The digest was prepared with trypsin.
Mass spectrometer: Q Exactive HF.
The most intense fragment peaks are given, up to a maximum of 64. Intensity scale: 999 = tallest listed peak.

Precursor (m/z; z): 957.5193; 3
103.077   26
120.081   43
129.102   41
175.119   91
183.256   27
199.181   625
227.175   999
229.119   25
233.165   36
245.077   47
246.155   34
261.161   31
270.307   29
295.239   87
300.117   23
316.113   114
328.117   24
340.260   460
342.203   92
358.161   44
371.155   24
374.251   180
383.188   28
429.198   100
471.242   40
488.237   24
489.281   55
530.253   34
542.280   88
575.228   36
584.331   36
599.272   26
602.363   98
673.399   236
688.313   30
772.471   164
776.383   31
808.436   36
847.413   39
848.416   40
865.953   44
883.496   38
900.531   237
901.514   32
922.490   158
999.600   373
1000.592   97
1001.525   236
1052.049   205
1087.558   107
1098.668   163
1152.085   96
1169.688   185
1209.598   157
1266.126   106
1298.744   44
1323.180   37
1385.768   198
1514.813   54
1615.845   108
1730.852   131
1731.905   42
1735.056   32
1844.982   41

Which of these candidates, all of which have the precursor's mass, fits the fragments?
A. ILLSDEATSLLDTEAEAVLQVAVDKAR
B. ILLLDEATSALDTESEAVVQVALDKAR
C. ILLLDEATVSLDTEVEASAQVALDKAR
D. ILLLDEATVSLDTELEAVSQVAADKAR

B
Count the b and y ions that match: 11 for A, 26 for B, 16 for C and 12 for D.

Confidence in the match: 99%
Explained peaks:
ion	m/z
y1	175.12
a2	199.18
b2	227.18
internal-LD	229.12
internal-DE	245.08
y2	246.16
internal-DEA	316.11
b3	340.26
internal-LLD	342.20
internal-LDE	358.16
y3	374.25
internal-LDEA	429.20
internal-LLDE	471.24
y4	489.28
y5	602.36
y6	673.40
y7	772.47
y15++	808.44
y16++	865.95
y8-NH3	883.50
y8	900.53
y17++	922.49
y9	999.60
y19++	1001.53
y20++	1052.05
y21++	1087.56
y10	1098.67
y22++	1152.09
y11	1169.69
y23++	1209.60
y24++	1266.13
y12	1298.74
y13	1385.77
y14	1514.81
y15	1615.85